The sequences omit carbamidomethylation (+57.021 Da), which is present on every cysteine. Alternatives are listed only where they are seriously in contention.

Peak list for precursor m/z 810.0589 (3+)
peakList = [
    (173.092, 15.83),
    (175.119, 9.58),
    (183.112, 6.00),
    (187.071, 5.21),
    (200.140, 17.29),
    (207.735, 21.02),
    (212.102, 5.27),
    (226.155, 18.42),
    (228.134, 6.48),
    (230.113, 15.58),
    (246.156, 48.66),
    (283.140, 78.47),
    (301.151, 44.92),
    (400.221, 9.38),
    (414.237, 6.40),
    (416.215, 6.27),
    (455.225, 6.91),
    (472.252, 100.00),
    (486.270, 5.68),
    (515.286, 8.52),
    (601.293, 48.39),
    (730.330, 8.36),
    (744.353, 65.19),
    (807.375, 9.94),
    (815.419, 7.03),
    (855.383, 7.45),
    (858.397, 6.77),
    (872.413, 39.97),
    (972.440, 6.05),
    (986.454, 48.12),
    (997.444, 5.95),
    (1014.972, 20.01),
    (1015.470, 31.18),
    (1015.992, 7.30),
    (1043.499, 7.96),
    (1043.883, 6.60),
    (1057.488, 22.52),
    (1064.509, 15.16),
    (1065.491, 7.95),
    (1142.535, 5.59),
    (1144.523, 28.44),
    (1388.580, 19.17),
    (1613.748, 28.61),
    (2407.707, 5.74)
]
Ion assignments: 173.092 is b2 | 175.119 is y1 | 187.071 is int(GE) | 200.140 is int(QV-CO) | 212.102 is int(TQ-H2O) | 226.155 is int(PK) | 228.134 is int(QV) | 230.113 is int(TQ) | 246.156 is y2 | 283.140 is b3-H2O | 301.151 is b3 | 400.221 is b4 | 414.237 is int(VGEK) | 416.215 is int(GEKT) | 455.225 is y4-NH3 | 472.252 is y4 | 601.293 is y5 | 744.353 is y6 | 807.375 is y14 2+ | 815.419 is b8 | 855.383 is y7-NH3 | 872.413 is y7 | 986.454 is y8 | 1014.972 is y18 2+ | 1015.470 is y18 2+ isotope | 1057.488 is y9 | 1064.509 is y19 2+ | 1144.523 is y10 | 1388.580 is y12 | 1613.748 is y14
Best hit: ATQVGEKTPKDESANQE[+14.0157]EPEAR (85%)
PTMs: methylation on E17
Theoretical neutral mass: 2427.1514 Da
Backbone bonds with an ion: 14 of 21
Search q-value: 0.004
From protein: Vasodilator-stimulated phosphoprotein (VASP, P50552)
Position in protein: 277-298
Protein's organism: Homo sapiens
Measured neutral mass: 2427.155 Da

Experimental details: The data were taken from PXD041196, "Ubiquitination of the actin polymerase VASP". The sample was taken from Homo sapiens. Sample conditions: strain: HEK293; material: immunoprecipitated Myc-VASP gel band; genotype: overexpression of Myc-tagged human VASP; treatment: MG-132; dose: 10 µM; time: 1 h; extract: Myc immunoprecipitation. Digestion: trypsin. Spectra were acquired by HCD fragmentation; the instrument was Q Exactive HF.